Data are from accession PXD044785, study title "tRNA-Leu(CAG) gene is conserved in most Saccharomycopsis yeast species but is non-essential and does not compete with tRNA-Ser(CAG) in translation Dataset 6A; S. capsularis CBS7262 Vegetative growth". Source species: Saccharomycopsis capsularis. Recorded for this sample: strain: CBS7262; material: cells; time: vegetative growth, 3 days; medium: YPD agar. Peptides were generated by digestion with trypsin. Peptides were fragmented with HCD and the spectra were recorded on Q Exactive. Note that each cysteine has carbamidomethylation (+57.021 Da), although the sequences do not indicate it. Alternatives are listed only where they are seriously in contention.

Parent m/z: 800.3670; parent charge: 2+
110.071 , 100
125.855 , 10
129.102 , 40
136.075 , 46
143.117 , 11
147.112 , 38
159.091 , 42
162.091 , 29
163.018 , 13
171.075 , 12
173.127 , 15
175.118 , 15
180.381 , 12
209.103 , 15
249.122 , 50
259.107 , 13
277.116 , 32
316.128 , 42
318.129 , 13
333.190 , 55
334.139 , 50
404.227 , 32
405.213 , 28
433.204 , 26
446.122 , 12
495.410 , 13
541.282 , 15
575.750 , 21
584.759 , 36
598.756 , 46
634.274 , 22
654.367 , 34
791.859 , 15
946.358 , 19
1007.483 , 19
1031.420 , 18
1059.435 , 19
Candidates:
  [+26.0157]-YSGVCHTDLHAWK (fairly high, 90%)
Precursor mass error: -6.6 ppm; Backbone bonds with an ion: 8 of 12; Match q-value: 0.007; Observed mass: 1598.719 Da
Annotated peaks: imm. H = 110.07 | y1-H2O = 129.10 | imm. Y = 136.08 | y1 = 147.11 | imm. W = 159.09 | a1 = 162.09 | int HA = 209.10 | a2 = 249.12 | b2-H2O = 259.11 | b2 = 277.12 | b3-H2O = 316.13 | y2 = 333.19 | b3 = 334.14 | y3 = 404.23 | a4 = 405.21 | b4 = 433.20 | y4 = 541.28 | y9-NH3++ = 575.75 | b10++ = 598.76 | b11++ = 634.27 | y5 = 654.37 | prec-NH3++ = 791.86 | b8 = 946.36 | b9 = 1059.44